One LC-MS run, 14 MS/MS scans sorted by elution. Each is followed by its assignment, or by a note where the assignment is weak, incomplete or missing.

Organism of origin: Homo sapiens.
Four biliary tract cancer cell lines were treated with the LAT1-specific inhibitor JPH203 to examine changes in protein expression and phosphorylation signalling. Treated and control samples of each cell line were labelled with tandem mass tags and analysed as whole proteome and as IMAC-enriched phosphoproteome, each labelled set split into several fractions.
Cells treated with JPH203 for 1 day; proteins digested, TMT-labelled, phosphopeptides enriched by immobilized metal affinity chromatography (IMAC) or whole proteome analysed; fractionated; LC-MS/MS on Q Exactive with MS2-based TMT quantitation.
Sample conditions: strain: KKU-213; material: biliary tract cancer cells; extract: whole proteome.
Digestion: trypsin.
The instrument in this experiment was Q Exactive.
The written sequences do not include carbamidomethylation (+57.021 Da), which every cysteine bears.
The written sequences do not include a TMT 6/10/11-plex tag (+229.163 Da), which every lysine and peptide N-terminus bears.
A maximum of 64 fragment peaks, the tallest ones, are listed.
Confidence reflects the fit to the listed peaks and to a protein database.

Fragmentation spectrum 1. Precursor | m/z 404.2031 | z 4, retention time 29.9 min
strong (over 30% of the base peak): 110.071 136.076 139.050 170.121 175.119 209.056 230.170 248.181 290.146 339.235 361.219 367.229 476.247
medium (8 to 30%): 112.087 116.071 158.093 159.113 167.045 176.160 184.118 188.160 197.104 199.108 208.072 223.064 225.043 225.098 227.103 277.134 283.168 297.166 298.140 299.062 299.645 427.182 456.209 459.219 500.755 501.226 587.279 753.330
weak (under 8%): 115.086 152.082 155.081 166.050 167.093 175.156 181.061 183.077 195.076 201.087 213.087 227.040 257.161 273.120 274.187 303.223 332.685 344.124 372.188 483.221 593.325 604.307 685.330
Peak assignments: 175.12 y1 +R, 274.19 y2 +V, 361.22 y3 +S, 367.23 b1 +H, 184.12 b1^2+, 593.33 b3 +PE, 297.17 b3^2+, 332.69 b4^2+ +A, 158.09 y1-NH3, 257.16 y2-NH3, 339.24 a1, 298.14 int PEA, 427.18 int PEAE, 110.07 Imm-H, 112.09 Imm-R-NH3, 230.17 tag ion
Leading candidate: HPEAEM(ox)AQNSVR
Confidence: 0.99
Other contenders: n/a
Precursor mass error: +0.2 ppm
Matched intensity: 40%
Species: Homo sapiens
Neutral mass: 1612.783 Da

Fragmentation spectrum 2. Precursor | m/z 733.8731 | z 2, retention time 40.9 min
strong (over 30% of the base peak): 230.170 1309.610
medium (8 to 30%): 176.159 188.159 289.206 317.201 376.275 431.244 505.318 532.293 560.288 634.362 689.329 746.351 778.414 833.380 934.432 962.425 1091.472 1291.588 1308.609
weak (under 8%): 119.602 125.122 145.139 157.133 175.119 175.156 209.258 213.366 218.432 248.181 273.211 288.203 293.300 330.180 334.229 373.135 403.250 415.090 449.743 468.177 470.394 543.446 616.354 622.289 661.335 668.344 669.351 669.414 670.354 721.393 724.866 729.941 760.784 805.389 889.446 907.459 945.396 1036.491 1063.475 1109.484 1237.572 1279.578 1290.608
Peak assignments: 376.28 y1 +K, 505.32 y2 +E, 634.36 y3 +E, 721.39 y4 +S, 778.41 y5 +G, 907.46 y6 +E, 1036.49 y7 +E, 317.20 b1 +S, 431.24 b2 +N, 560.29 b3 +E, 689.33 b4 +E, 746.35 b5 +G, 833.38 b6 +S, 962.43 b7 +E, 1091.47 b8 +E, 616.35 y3-H2O, 889.45 y6-H2O, 945.40 b7-NH3, 289.21 a1, 403.25 a2, 532.29 a3, 661.34 a4, 805.39 a6, 934.43 a7, 1063.48 a8, 724.87 precursor-H2O^2+, 373.14 int NEE, 230.17 tag ion
Leading candidate: SNEEGSEEK
Confidence: 0.99
Other contenders: n/a
Precursor mass error: +1.0 ppm
Matched intensity: 65%
Species: Homo sapiens
Neutral mass: 1465.732 Da

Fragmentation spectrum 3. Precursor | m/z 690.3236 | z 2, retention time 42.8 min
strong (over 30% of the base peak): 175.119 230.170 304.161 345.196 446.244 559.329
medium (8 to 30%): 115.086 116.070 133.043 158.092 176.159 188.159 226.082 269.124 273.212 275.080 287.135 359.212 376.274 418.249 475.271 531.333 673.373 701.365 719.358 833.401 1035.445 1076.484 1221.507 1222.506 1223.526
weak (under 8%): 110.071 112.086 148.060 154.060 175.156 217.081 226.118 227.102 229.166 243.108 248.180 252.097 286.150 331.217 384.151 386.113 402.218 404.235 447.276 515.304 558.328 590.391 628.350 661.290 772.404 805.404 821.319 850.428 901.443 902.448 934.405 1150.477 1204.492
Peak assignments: 175.12 y1 +R, 304.16 y2 +E, 661.29 y5 +NQD, 821.32 y6 +C, 934.41 y7 +I, 1035.45 y8 +T, 345.20 b1 +D, 446.24 b2 +T, 559.33 b3 +I, 719.36 b4 +C, 833.40 b5 +N, 1076.48 b7 +QD, 158.09 y1-NH3, 286.15 y2-H2O, 287.14 y2-NH3, 418.25 a2, 531.33 a3, 805.40 a5, 243.11 int NQ, 275.08 int CN, 112.09 Imm-R-NH3, 133.04 Imm-C(cam), 230.17 tag ion
Leading candidate: DTICNQDER
Confidence: 0.99
Other contenders: n/a
Precursor mass error: -1.7 ppm
Matched intensity: 62%
Species: Homo sapiens
Neutral mass: 1378.633 Da

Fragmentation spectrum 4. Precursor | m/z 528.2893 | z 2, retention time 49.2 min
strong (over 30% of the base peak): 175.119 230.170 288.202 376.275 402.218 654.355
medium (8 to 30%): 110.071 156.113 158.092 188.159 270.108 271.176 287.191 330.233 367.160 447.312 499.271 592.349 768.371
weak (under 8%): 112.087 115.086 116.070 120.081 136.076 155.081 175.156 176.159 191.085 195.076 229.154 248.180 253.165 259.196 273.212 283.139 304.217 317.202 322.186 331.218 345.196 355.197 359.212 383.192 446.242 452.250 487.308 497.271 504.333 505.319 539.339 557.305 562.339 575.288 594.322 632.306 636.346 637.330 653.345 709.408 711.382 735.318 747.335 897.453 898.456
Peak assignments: 175.12 y1 +R, 288.20 y2 +L, 557.31 y5 +PGD, 654.36 y6 +P, 287.19 b1 +G, 402.22 b2 +D, 499.27 b3 +P, 653.35 b5 +PG, 768.37 b6 +D, 158.09 y1-NH3, 271.18 y2-NH3, 636.35 y6-H2O, 637.33 y6-NH3, 259.20 a1, 155.08 int PG, 270.11 int PGD, 367.16 int DPPG, 383.19 int PGDL, 112.09 Imm-R-NH3, 230.17 tag ion
Leading candidate: GDPPGDLR
Confidence: 0.99
Other contenders: n/a
Precursor mass error: +2.9 ppm
Matched intensity: 62%
Species: Homo sapiens
Neutral mass: 1054.564 Da

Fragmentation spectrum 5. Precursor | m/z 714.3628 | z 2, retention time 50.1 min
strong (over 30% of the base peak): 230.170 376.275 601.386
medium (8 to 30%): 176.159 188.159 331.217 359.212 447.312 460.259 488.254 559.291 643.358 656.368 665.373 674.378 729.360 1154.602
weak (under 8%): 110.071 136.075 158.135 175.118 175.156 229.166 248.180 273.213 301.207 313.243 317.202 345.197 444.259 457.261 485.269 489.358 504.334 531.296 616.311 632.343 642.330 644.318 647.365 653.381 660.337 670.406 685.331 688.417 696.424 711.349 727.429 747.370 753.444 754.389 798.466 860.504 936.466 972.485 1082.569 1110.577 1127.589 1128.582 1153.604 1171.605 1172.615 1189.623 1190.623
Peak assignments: 376.28 y1 +K, 447.31 y2 +A, 504.33 y3 +G, 601.39 y4 +P, 359.21 b1 +E, 488.25 b2 +E, 559.29 b3 +A, 660.34 b4 +T, 670.41 y5-H3PO4, 642.33 b4-H2O, 729.36 b5-H3PO4, 331.22 a1, 460.26 a2, 531.30 a3, 632.34 a4, 665.37 precursor-H3PO4^2+, 230.17 tag ion
Leading candidate: EEATS(ph)PGAK
Confidence: 0.90
Other contenders: EEAT(ph)SPGAK, probability 0.10
Precursor mass error: -0.0 ppm
Matched intensity: 59%
Species: Homo sapiens
Neutral mass: 1426.711 Da

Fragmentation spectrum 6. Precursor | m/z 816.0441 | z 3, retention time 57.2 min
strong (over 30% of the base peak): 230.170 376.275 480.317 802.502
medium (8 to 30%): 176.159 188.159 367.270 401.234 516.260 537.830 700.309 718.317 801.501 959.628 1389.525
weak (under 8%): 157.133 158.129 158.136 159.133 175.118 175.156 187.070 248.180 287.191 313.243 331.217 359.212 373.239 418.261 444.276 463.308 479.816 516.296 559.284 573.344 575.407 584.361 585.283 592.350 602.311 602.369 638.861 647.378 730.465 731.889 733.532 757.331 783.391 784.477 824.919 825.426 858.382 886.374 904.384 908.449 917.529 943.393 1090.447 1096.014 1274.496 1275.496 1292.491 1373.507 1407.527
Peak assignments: 376.28 y1 +K, 733.53 y2 +K, 367.27 y2^2+, 959.63 y4 +PE, 480.32 y4^2+, 537.83 y5^2+ +D, 638.86 y7^2+ +SD, 731.89 y9^2+ +GE, 824.92 y11^2+ +GE, 287.19 b1 +G, 401.23 b2 +N, 516.26 b3 +D, 585.28 b4-H3PO4, 700.31 b5-H3PO4, 757.33 b6-H3PO4, 886.37 b7-H3PO4, 943.39 b8-H3PO4, 1274.50 b11-H3PO4, 1389.53 b12-H3PO4, 373.24 a2, 783.39 precursor-H3PO4^3+, 187.07 int GE, 584.36 int PEK, 230.17 tag ion, 825.43 y11^2+ 13C, 1275.50 b11-H3PO4 13C
Leading candidate: GNDS(ph)DGEGESDDPEKK
Confidence: 0.98
Other contenders: n/a
Precursor mass error: -2.0 ppm
Matched intensity: 61%
Species: Homo sapiens
Neutral mass: 2445.110 Da

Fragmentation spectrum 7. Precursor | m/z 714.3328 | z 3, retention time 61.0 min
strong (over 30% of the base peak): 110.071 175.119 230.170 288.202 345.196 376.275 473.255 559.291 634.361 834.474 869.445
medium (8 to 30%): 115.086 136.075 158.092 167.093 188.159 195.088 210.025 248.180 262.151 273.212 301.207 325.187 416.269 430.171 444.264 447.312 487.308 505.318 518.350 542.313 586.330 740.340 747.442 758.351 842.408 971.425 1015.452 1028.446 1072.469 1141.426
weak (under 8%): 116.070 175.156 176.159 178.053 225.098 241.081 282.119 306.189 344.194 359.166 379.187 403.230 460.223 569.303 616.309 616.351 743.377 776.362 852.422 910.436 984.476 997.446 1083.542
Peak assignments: 376.28 y1 +K, 505.32 y2 +E, 634.36 y3 +E, 747.44 y4 +L, 834.47 y5 +S, 301.21 b1 +A, 473.26 b3 +GD, 487.31 y2-H2O, 616.35 y3-H2O, 758.35 b6-H3PO4, 1015.45 b8-H3PO4, 1072.47 b9-H3PO4, 273.21 a1, 282.12 int GHS, 110.07 Imm-H, 230.17 tag ion
Leading candidate: AGDTS(ph)DQEGHSLEEK
Confidence: 0.75
Other contenders: AGDT(ph)SDQEGHSLEEK, probability 0.25
Species: Homo sapiens
Neutral mass: 2139.977 Da

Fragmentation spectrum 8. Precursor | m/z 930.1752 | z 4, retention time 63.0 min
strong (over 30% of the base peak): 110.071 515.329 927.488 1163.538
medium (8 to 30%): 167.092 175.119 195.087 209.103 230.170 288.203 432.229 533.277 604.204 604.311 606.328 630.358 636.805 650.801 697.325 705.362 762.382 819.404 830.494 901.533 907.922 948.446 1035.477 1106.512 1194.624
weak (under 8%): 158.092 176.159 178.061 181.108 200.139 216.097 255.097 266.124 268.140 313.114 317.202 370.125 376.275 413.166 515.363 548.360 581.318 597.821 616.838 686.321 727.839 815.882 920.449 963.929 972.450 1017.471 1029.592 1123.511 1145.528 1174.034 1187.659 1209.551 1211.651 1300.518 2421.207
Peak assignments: 175.12 y1 +R, 288.20 y2 +I, 515.33 y4 +LN, 630.36 y5 +D, 927.49 y8 +PAE, 1211.65 y10 +QR, 606.33 y10^2+, 815.88 y14^2+, 907.92 y16^2+ +PS, 972.45 y17^2+ +E, 1123.51 y20^2+ +SSQ, 1174.03 y21^2+ +T, 1209.55 y22^2+ +A, 317.20 b1 +S, 432.23 b2 +D, 533.28 b3 +T, 604.31 b4 +A, 705.36 b5 +T, 762.38 b6 +G, 819.40 b7 +G, 948.45 b8 +E, 1035.48 b9 +S, 1106.51 b10 +A, 1163.54 b11 +G, 650.80 b12^2+ +H, 686.32 b13^2+ +A, 158.09 y1-NH3, 1194.62 y10-NH3, 963.93 y17-NH3^2+, 1017.47 b9-H2O, 1145.53 b11-H2O, 727.84 b14-H2O^2+, 920.45 a8, 167.09 int GH-CO, 181.11 int HA-CO, 195.09 int GH, 209.10 int HA, 216.10 int SQ, 266.12 int AGH, 413.17 int PAED, 604.20 int PSGCSD, 110.07 Imm-H, 230.17 tag ion
Leading candidate: SDTATGGESAGHATSSQEPSGCSDQRPAEDLNIR
Confidence: 0.99
Other contenders: n/a
Precursor mass error: -1.5 ppm
Matched intensity: 84%
Species: Homo sapiens
Neutral mass: 3716.672 Da

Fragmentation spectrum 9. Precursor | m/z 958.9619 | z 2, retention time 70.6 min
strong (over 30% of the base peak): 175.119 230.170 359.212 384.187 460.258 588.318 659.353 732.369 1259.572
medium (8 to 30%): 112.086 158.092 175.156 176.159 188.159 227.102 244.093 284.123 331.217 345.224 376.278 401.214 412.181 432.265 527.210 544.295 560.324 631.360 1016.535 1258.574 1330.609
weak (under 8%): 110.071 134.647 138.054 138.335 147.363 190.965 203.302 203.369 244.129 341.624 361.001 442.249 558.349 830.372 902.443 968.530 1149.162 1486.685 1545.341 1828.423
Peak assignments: 175.12 y1 +R, 401.21 y3 +PE, 732.37 y6 +SML, 1258.57 y11, 359.21 b1 +E, 460.26 b2 +T, 588.32 b3 +Q, 659.35 b4 +A, 158.09 y1-NH3, 384.19 y3-NH3, 830.37 y7-NH3, 442.25 b2-H2O, 331.22 a1, 432.27 a2, 560.32 a3, 631.36 a4, 227.10 int PE, 244.09 int QD, 284.12 int PGE, 412.18 int PGEQ, 527.21 int PGEQD, 112.09 Imm-R-NH3, 230.17 tag ion
Leading candidate: ETQAPGEQDSMLPER
Confidence: 0.98
Other contenders: n/a
Precursor mass error: -2.9 ppm
Matched intensity: 73%
Species: Homo sapiens
Neutral mass: 1915.909 Da

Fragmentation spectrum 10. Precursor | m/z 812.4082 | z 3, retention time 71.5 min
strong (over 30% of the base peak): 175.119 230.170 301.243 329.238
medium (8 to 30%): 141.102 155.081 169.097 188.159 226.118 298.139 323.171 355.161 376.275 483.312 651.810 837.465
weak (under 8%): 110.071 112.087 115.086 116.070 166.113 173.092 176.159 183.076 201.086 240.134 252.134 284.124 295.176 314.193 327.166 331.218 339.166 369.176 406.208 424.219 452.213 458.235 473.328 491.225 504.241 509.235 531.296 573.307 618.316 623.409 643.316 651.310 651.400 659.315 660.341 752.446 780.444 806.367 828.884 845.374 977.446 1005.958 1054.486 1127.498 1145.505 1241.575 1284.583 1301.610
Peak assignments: 175.12 y1 +R, 331.22 y2 +R, 166.11 y2^2+, 531.30 y4 +AE, 660.34 y5 +E, 1301.61 y12, 651.31 y12^2+, 329.24 b1 +V, 483.31 b3 +PG, 651.40 b5 +PA, 780.44 b6 +E, 837.47 b7 +G, 314.19 y2-NH3, 643.32 y5-NH3, 845.37 y7-NH3, 1284.58 y12-NH3, 301.24 a1, 623.41 a5, 752.45 a6, 226.12 int GPA, 240.13 int PAA, 252.13 int PGP, 284.12 int EGP, 298.14 int PAE, 323.17 int PGPA, 355.16 int GPAE, 369.18 int AEPA, 452.21 int PGPAE, 509.24 int PGPAEG, 112.09 Imm-R-NH3, 230.17 tag ion
Leading candidate: VPGPAEGPAEPAAEASDEAERR
Confidence: 0.90
Other contenders: n/a
Precursor mass error: +4.1 ppm
Matched intensity: 67%
Species: Homo sapiens
Neutral mass: 2434.203 Da

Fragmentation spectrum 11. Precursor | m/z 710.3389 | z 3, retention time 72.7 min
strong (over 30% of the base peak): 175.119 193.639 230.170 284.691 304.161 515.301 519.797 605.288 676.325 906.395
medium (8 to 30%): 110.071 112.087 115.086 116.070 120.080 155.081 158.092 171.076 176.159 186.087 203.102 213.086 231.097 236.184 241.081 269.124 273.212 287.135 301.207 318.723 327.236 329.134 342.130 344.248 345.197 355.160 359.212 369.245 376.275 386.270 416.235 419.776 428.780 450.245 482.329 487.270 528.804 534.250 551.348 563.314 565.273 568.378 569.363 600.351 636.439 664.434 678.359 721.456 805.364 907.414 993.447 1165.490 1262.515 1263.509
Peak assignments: 175.12 y1 +R, 304.16 y2 +E, 534.25 y4 +TE, 605.29 y5 +A, 676.33 y6 +A, 805.36 y7 +E, 993.45 y9 +ST, 1165.49 y11 +GD, 386.27 b1 +R, 193.64 b1^2+, 158.09 y1-NH3, 287.14 y2-NH3, 482.33 b2-NH3, 568.38 b3-H3PO4, 284.69 b3-H3PO4^2+, 519.80 b8-H3PO4^2+, 563.31 b9-H3PO4^2+, 678.36 b11-H3PO4^2+, 186.09 int GQ, 203.10 int TE-CO, 213.09 int TE-H2O, 231.10 int TE, 112.09 Imm-R-NH3, 230.17 tag ion
Leading candidate: RLS(ph)LGQGDSTEAATEER
Confidence: 0.99
Other contenders: n/a
Precursor mass error: -2.4 ppm
Matched intensity: 54%
Species: Homo sapiens
Neutral mass: 2127.995 Da
Another precursor seems to contribute: AVDPEDDFQR (2+), giving 450.25 y3, 515.30 b3, 565.27 y4, 906.40 y7

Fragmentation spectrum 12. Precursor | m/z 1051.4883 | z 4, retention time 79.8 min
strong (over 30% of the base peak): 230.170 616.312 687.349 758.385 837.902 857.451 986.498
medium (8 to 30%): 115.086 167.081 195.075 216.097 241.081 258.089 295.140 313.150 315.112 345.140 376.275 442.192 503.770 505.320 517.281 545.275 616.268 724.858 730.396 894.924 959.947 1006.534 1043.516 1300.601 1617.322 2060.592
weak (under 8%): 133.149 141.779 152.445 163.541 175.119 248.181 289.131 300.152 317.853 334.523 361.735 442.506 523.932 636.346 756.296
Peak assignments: 376.28 y1 +K, 505.32 y2 +E, 1006.53 y6, 503.77 y6^2+, 724.86 y10^2+, 837.90 y12^2+ +PE, 894.92 y13^2+ +N, 545.28 b3 +EGE, 616.31 b4 +A, 687.35 b5 +A, 758.39 b6 +A, 857.45 b7 +V, 986.50 b8 +E, 1043.52 b9 +G, 1300.60 b11 +PC, 517.28 a3, 730.40 a6, 216.10 int SQ, 258.09 int PC, 295.14 int PSQ-H2O, 300.15 int AVE, 313.15 int PSQ, 315.11 int GPC, 345.14 int SQE, 442.19 int PSQE, 230.17 tag ion
Leading candidate: EGEAAAVEGPCPSQESLSQEENPEPTEDERSEEK
Confidence: 0.90
Other contenders: n/a
Precursor mass error: +2.8 ppm
Matched intensity: 78%
Species: Homo sapiens
Neutral mass: 4201.924 Da

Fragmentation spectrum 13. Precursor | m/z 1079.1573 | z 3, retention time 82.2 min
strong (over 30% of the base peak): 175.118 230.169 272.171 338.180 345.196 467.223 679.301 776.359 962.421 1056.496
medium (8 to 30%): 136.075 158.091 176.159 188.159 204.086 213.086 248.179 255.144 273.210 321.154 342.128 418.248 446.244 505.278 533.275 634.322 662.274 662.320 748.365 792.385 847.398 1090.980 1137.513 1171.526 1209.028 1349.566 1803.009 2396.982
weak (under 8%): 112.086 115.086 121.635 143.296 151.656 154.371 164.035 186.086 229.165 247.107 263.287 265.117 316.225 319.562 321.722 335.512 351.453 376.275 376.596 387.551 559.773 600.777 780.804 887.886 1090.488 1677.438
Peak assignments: 175.12 y1 +R, 338.18 y2 +Y, 467.22 y3 +E, 679.30 y5 +PD, 792.39 y6 +I, 1056.50 y8 +YT, 1171.53 y9 +D, 1137.51 y17^2+, 345.20 b1 +D, 446.24 b2 +T, 533.28 b3 +S, 662.32 b4 +E, 776.36 b5 +N, 847.40 b6 +A, 962.42 b7 +D, 1349.57 b11, 1090.49 b16^2+, 158.09 y1-NH3, 321.15 y2-NH3, 662.27 y5-NH3, 418.25 a2, 505.28 a3, 634.32 a4, 748.37 a5, 186.09 int NA, 213.09 int PD, 247.11 int YT-H2O, 265.12 int YT, 342.13 int PDE, 112.09 Imm-R-NH3, 136.08 Imm-Y, 230.17 tag ion, 1090.98 b16^2+ 13C
Leading candidate: DTSENADGQSDENKDDYTIPDEYR
Confidence: 0.99
Other contenders: n/a
Precursor mass error: +0.7 ppm
Matched intensity: 71%
Species: Homo sapiens
Neutral mass: 3234.450 Da

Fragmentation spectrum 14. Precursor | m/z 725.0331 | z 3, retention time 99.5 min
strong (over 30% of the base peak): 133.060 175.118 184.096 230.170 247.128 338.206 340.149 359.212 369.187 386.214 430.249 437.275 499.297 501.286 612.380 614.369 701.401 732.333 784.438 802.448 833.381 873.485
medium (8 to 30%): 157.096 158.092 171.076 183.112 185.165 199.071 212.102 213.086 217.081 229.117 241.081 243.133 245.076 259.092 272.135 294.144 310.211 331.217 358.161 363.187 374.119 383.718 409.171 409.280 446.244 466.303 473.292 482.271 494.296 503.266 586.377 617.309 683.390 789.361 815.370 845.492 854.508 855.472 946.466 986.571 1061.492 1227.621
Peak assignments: 175.12 y1 +R, 386.21 y3 +PN, 499.30 y4 +L, 612.38 y5 +I, 854.51 y7 +EL, 1227.62 y10 +DEE, 359.21 b1 +E, 446.24 b2 +S, 503.27 b3 +G, 617.31 b4 +N, 732.33 b5 +D, 833.38 b6 +T, 946.47 b7 +I, 1061.49 b8 +D, 158.09 y1-NH3, 272.14 y2-NH3, 369.19 y3-NH3, 482.27 y4-NH3, 815.37 b6-H2O, 331.22 a1, 340.15 int IDE-H2O, 358.16 int IDE, 374.12 int DEE, 230.17 tag ion
Leading candidate: ESGNDTIDEEELILPNR
Confidence: 0.99
Other contenders: n/a
Precursor mass error: +1.2 ppm
Matched intensity: 39%
Species: Homo sapiens
Neutral mass: 2172.077 Da